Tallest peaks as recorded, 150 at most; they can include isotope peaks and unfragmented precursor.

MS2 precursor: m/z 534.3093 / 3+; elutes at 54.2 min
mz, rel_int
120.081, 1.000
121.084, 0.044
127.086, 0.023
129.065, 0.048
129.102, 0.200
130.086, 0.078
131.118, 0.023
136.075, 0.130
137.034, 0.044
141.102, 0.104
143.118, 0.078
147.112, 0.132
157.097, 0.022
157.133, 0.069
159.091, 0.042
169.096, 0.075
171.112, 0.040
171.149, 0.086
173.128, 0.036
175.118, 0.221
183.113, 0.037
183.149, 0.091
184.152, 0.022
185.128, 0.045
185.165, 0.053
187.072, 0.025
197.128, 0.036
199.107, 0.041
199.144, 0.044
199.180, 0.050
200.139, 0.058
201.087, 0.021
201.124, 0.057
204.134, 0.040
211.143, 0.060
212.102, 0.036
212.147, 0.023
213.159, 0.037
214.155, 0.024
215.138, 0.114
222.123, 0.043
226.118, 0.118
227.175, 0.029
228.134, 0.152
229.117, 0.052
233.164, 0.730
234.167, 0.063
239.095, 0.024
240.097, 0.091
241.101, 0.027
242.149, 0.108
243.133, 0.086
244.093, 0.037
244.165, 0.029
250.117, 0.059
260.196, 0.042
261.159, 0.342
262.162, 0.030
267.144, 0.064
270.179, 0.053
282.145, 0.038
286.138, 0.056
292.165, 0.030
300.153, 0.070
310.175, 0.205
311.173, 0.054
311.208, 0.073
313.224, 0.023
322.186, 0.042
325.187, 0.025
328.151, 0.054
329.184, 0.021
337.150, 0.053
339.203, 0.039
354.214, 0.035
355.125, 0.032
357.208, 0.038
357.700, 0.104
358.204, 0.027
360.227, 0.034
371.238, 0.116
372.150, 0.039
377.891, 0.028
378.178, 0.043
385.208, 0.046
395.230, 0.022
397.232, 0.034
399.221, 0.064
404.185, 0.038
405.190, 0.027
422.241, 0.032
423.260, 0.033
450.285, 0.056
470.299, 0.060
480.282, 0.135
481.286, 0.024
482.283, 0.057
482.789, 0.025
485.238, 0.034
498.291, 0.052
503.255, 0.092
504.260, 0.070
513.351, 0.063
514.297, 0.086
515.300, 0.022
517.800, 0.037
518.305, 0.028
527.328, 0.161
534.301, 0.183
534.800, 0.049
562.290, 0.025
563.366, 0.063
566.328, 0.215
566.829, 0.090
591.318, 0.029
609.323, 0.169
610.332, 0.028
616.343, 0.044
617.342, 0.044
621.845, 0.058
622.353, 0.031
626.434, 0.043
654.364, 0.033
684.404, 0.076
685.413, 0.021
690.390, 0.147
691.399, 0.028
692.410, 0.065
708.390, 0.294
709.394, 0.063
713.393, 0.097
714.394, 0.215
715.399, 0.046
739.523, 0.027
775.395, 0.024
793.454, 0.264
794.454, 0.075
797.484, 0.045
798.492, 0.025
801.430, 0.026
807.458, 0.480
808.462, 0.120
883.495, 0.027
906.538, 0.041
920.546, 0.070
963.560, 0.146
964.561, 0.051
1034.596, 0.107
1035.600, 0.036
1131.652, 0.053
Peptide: GGILEPAGITEIKFR
ID confidence: confident
Modifications: none
Chemical formula: C73H121N19O21
Theoretical neutral mass: 1599.8984 Da
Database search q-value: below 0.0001
From protein: Acetyl-coa carboxylase (ACC1, B7G7S4)
Protein's organism: Phaeodactylum tricornutum
Explained peaks: 120.081 F immonium, 793.454 y6, 175.118 y1, 566.328 y10++, 228.134 b3, 963.560 y8, 226.118 internal-PAG, 242.149 internal-AGI, 1034.596 y9, 566.829 y10++ 13C, 794.454 y6 13C, 692.410 y5, 563.366 y4, 621.845 y11-H2O++, 200.139 a3, 482.283 y8++, 450.285 y3, 1131.652 y10, 964.561 y8 13C, 121.084 F immonium 13C, 322.186 y2, 906.538 y7, 339.203 internal-PAGI, 517.800 y9++, 1035.600 y9 13C, 397.232 y6++, 518.305 y9++ 13C, 482.789 y8++ 13C, 515.300 y14+++

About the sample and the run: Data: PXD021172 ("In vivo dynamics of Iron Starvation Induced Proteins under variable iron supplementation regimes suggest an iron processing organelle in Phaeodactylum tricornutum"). Source organism: Phaeodactylum tricornutum. Sample conditions: material: cells. Proteins were proteolysed with trypsin. Acquisition instrument: Q Exactive Plus.